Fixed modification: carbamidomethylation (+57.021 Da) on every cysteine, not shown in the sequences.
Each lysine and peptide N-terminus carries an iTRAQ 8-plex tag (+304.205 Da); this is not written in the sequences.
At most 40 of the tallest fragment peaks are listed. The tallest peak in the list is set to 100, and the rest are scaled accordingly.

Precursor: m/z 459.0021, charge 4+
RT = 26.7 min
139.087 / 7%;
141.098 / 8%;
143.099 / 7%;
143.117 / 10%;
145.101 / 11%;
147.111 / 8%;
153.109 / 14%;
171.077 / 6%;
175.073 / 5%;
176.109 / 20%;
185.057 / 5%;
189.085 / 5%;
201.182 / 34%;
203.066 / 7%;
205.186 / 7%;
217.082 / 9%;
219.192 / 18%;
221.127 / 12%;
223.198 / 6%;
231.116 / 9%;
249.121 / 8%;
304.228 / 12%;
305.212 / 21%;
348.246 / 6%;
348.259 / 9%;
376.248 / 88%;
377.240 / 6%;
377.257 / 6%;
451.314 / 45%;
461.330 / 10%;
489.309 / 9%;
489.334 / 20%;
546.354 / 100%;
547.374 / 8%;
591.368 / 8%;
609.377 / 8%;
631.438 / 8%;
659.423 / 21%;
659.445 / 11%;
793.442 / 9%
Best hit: ALGIFTDSDGTK (confidence 0.99)
PTMs: only the fixed ones
Mass error: -19.0 ppm
Explained intensity: 62%
Assigned peaks:
175.073,int DS-CO
189.085,int TD-CO
203.066,int DS
217.082,int TD
221.127,int FT-CO
249.121,int FT
305.212,intact tag
348.259,a1
376.248,b1
451.314,y1
461.330,a2
489.334,b2
546.354,b3
591.368,y3-H2O
609.377,y3
631.438,a4
659.445,b4
793.442,y5-H2O

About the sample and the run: Taxonomy: Arachis hypogaea. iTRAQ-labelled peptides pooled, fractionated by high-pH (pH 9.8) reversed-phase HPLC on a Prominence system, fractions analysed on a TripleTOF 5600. Sample conditions: run type: fraction series; material: shell; extract: high-pH reversed-phase peptide fraction; itraq channels: mixed treatment conditions. Digest: trypsin. Source instrument: TripleTOF 5600.